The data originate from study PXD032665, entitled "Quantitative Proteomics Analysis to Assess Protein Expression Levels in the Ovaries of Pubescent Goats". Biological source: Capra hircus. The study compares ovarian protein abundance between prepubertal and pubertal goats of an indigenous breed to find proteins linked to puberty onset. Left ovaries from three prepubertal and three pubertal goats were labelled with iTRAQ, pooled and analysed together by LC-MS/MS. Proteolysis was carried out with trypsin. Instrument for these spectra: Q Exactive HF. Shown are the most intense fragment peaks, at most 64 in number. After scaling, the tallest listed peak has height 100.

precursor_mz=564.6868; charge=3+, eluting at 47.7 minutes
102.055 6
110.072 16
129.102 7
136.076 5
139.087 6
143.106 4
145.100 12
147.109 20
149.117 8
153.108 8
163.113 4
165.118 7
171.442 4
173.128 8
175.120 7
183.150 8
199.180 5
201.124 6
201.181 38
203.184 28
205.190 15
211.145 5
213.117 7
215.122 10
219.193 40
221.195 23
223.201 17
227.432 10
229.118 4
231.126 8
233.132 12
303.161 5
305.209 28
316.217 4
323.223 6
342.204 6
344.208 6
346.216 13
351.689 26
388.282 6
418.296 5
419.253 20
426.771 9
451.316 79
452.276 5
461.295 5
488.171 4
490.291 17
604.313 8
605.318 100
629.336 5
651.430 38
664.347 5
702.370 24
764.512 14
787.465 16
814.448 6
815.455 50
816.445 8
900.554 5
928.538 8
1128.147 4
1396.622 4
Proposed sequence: [iTRAQ8plex]-NADPLLISLK[iTRAQ8plex] - 99%
Modified residues: an iTRAQ 8-plex tag on the N-terminus and an iTRAQ 8-plex tag on K10; Chemical formula: C63[13C]14H134N18[15N]2O21; Monoisotopic mass: 1691.0443 Da; Error: -3.4 ppm; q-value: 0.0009; Measured neutral mass: 1691.039 Da
Peak labels:
cleaved tag	305.21
b1	419.25
y1	451.32
b2	490.29
b3	605.32
y3	651.43
b4	702.37
y4	764.51
b5	815.46
b6	928.54